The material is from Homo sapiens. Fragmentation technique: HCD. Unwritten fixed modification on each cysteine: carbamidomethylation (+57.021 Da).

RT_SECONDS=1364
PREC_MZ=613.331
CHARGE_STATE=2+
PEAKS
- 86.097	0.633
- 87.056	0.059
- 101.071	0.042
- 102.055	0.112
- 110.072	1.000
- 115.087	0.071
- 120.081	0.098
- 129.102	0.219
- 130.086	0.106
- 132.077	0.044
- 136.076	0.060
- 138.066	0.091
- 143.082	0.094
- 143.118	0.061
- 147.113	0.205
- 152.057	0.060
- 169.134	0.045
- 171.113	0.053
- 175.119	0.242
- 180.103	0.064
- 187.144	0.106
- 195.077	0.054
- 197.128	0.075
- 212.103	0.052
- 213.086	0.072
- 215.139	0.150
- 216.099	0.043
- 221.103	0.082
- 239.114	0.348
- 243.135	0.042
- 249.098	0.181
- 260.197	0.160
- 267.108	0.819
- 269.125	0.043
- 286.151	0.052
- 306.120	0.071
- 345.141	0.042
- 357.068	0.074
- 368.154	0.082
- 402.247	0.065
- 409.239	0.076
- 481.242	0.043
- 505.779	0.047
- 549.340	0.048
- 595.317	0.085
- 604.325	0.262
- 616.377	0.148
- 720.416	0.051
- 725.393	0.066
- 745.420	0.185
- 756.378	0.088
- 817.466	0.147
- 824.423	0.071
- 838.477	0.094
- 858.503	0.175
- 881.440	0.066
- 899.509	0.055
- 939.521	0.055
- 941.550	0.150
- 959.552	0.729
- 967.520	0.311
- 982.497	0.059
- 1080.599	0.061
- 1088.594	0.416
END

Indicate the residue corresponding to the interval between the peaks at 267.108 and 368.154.
It works out to 101.046, which fits threonine (T) (residue mass 101.048).

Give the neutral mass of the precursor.
M = (m/z − 1.00728) × 2 = 1224.647 Da.

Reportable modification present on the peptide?
The answer is no.

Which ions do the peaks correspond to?
175.119: y1; 402.247: y3; 616.377: y5; 745.420: y6; 858.503: y7; 959.552: y8; 1088.594: y9; 267.108: b2; 368.154: b3; 481.242: b4; 941.550: y8-18; 249.098: b2-18; 239.114: a2; 604.325: parent-18^2; 187.144: internal TL-28; 197.128: internal TL-18; 215.139: internal TL; 243.135: internal LE; 86.097: imm(L/I); 87.056: imm(N); 102.055: imm(E); 110.072: imm(H)

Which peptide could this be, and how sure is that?
HETLETIINR
Probability correct: 99%

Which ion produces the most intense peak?
m/z 110.072, ion imm(H), the immonium ion of histidine.

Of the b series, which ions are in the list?
b2, b3 and b4.

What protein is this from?
5'-AMP-activated protein kinase subunit gamma-1 (PRKAG1, P54619), residues 282 to 291.